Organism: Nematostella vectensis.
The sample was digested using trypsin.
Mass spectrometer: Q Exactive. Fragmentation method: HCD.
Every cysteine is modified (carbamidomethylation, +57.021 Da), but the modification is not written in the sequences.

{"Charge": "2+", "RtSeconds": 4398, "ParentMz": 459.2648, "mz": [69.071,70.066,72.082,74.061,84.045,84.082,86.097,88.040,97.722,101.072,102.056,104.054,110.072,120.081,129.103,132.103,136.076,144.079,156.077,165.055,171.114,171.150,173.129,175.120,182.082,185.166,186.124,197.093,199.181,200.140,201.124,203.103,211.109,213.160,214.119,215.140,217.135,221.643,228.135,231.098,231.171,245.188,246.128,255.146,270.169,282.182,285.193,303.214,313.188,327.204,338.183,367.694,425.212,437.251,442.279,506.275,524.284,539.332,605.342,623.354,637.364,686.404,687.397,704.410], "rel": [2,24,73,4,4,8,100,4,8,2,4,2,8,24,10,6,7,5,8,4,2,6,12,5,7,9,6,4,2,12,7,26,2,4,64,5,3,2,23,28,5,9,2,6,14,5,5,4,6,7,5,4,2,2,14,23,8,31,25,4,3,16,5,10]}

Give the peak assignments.
175.120 (y_1+) | 506.275 (y_4+) | 605.342 (y_5+) | 704.410 (y_6+) | 214.119 (b_3+) | 313.188 (b_4+) | 255.146 (y_2-NH3+) | 686.404 (y_6-H2O+) | 186.124 (a_3+) | 285.193 (a_4+) | 70.066 (imm P) | 72.082 (imm V) | 120.081 (imm F)

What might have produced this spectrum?
GGVVVSFPR
Confidence: 0.95

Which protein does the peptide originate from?
K Homology domain-containing protein (NEMVEDRAFT_v1g211503, A7SFJ6), residues 730 to 738.

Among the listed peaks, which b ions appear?
b3 and b4.